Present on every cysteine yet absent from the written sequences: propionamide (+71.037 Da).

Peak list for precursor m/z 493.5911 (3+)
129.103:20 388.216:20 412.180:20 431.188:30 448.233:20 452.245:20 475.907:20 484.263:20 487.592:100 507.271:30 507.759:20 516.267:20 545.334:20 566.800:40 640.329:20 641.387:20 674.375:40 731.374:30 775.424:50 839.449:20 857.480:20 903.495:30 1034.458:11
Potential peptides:
1) QAFTQQTEELKR | 0.99
PTMs: none
Calculated mass: 1477.7525 Da
Error: -0.7 ppm
Intensity explained: 69%
Order not shown by the fragments: Q1-A2, E9-R12
Annotated peaks: parent-H2O^3 at 487.592; y6 at 775.424; y5 at 674.375; y9^2 at 566.800; b4-NH3 at 431.188; y8-H2O^2 at 507.271; y7 at 903.495; y7^2 at 452.245; y8^2 at 516.267; y4 at 545.334; y10^2 at 640.329; y6^2 at 388.216; y8-NH3^2 at 507.759

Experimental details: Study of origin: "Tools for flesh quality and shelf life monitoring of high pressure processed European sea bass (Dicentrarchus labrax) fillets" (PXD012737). The origin of the sample is Dicentrarchus labrax. The study tests how high pressure processing (600 MPa, 25 °C, 5 min) affects the quality and shelf life of European sea bass fillets stored at 2 °C, compared with unprocessed control fillets. Label-free SWATH-MS proteomics was run on pooled myofibrillar and sarcoplasmic protein extracts from control and processed fillets after short-term and long-term storage. Experimental condition: run type: pooled QC. Proteins were proteolysed with trypsin. Instrument = TripleTOF 5600.